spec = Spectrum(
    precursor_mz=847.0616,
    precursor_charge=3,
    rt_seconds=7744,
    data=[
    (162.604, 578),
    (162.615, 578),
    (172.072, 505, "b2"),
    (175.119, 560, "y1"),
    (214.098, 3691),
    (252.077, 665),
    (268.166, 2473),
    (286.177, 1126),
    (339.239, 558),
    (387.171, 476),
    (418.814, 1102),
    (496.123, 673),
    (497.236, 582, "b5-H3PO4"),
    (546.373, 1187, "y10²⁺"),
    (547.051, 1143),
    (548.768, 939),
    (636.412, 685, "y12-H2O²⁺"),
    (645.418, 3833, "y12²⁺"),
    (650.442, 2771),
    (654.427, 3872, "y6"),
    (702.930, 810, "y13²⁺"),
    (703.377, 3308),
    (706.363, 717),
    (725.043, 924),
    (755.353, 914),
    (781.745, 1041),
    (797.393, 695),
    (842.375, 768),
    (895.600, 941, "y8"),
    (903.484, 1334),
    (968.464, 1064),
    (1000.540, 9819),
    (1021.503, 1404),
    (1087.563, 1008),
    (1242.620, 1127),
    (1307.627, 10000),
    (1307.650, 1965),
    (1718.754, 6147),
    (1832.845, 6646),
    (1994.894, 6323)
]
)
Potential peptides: {"GNLT[+79.9663]ES[+79.9663]EEDDPTPVLKPVAVLR": "85%"}
Modifications: phosphorylation on T4 and phosphorylation on S6
Molecular formula: C103H173N27O43P2
Calculated mass: 2538.1656 Da
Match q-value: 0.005
Precursor neutral mass: 2538.163 Da
Residues whose order the peaks leave open: G1-N2, L3-D9, P11-T12, P13-V14, L15-K16, P17-L21

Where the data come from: Sample: Carassius carassius. Recorded for this sample: material: brain; extract: phosphopeptides (TiO2 enrichment). Proteins were proteolysed with trypsin. What were the spectra measured on? Q Exactive.